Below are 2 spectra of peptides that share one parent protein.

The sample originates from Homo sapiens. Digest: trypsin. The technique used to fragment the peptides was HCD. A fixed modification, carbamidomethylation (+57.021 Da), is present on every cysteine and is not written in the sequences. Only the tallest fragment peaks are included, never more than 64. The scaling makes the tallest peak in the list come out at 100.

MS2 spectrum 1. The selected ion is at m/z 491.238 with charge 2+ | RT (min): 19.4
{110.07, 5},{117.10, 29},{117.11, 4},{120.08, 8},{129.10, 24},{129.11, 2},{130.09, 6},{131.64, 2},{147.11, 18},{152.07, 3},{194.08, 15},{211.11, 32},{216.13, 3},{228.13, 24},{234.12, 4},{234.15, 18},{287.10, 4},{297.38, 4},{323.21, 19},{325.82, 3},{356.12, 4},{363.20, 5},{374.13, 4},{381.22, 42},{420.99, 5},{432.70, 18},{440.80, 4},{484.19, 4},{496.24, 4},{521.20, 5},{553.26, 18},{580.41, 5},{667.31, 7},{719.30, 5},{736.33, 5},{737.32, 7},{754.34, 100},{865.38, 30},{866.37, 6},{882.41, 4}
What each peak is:
m/z 147.11: y1
m/z 234.15: y2
m/z 381.22: y3
m/z 496.24: y4
m/z 553.26: y5
m/z 667.31: y6
m/z 754.34: y7
m/z 882.41: y8
m/z 228.13: b2
m/z 129.10: y1-H2O
m/z 130.09: y1-NH3
m/z 216.13: y2-H2O
m/z 363.20: y3-H2O
m/z 736.33: y7-H2O
m/z 737.32: y7-NH3
m/z 865.38: y8-NH3
m/z 432.70: y8-H2O++
m/z 211.11: b2-NH3
m/z 287.10: int. NGD
m/z 374.13: int. SNGD
m/z 120.08: imm F
Candidate: VQSNGDFSK (0.99)

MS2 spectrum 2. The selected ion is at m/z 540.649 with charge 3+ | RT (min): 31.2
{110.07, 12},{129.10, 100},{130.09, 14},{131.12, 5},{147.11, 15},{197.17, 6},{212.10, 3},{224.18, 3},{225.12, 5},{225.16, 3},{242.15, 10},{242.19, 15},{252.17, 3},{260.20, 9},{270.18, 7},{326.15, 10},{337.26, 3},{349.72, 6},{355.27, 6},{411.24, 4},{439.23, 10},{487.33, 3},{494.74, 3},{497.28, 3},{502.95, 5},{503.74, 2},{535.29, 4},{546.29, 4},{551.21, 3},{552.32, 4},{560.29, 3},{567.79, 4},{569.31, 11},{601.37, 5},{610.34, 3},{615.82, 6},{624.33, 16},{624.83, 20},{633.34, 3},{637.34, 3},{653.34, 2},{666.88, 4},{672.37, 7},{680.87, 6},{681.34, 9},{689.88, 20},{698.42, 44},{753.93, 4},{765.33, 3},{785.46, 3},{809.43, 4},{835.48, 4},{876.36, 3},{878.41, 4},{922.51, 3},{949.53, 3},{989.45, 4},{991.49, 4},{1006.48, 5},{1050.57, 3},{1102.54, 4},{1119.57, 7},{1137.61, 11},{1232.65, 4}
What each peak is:
m/z 147.11: y1
m/z 260.20: y2
m/z 487.33: y4
m/z 601.37: y5
m/z 698.42: y6
m/z 349.72: y6++
m/z 835.48: y7
m/z 949.53: y8
m/z 1050.57: y9
m/z 1137.61: y10
m/z 569.31: y10++
m/z 633.34: y11++
m/z 689.88: y12++
m/z 753.93: y13++
m/z 502.95: y13+++
m/z 242.19: b2
m/z 355.27: b3
m/z 785.46: b7
m/z 922.51: b8
m/z 624.33: b11++
m/z 680.87: b12++
m/z 129.10: y1-H2O
m/z 130.09: y1-NH3
m/z 624.83: y11-NH3++
m/z 224.18: b2-H2O
m/z 225.16: b2-NH3
m/z 337.26: b3-H2O
m/z 615.82: b11-NH3++
m/z 672.37: b12-NH3++
m/z 212.10: int. PN
m/z 242.15: int. LQ
m/z 326.15: int. PNN
m/z 439.23: int. PNNL
m/z 552.32: int. PNNLL
m/z 110.07: imm H
Candidate: IKLQSTNHPNNLLK (0.99)

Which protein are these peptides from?
Zinc finger and BTB domain-containing protein 39 (ZBTB39, O15060).

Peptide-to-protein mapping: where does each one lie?
IKLQSTNHPNNLLK (5-18), VQSNGDFSK (249-257).

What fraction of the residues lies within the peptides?
Sequence coverage: 23/712 residues, 3%.